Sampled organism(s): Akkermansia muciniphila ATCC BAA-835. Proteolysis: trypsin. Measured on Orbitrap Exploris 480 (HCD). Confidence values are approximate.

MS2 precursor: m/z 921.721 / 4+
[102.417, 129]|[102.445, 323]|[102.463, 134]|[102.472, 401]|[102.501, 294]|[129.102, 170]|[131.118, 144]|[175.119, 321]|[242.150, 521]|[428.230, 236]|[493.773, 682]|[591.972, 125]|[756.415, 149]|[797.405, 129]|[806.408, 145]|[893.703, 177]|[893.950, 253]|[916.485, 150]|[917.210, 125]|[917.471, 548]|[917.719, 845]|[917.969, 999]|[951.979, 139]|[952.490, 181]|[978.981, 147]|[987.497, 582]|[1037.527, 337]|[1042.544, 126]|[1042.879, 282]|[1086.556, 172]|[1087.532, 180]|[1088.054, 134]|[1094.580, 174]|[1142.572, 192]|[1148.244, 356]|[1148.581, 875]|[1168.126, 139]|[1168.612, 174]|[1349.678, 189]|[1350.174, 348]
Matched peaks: y1 175.119 | y9²⁺ 493.773 | y16³⁺ 591.972 | y17²⁺ 951.979 | y18²⁺ 987.497 | y29³⁺ 1042.544 | y31³⁺ 1148.244 | b2 242.150 | b3 428.230 | b14²⁺ 806.408 | b24²⁺ 1349.678 | y18-NH3²⁺ 978.981 | b14-H2O²⁺ 797.405 | p-H2O⁴⁺ 917.210 | p-NH3⁴⁺ 917.471 | p-NH3⁴⁺ 13C 917.719 | p-NH3⁴⁺ 13C2 917.969 | y29³⁺ 13C 1042.879 | y31³⁺ 13C 1148.581 | b24²⁺ 13C 1350.174
Proposed peptides:
1) IQWMPRPIISCANTVAENMGIRTDSPLASEARR: high
Modifications: none | Elemental formula: C156H259N49O48S3 | Intensity explained: 66% | Cleavages seen: 9 of 32 | Neutral mass: 3682.855 Da | Stretches of unproven order: I1-Q2, P5-T14, N18-D24, S25-R32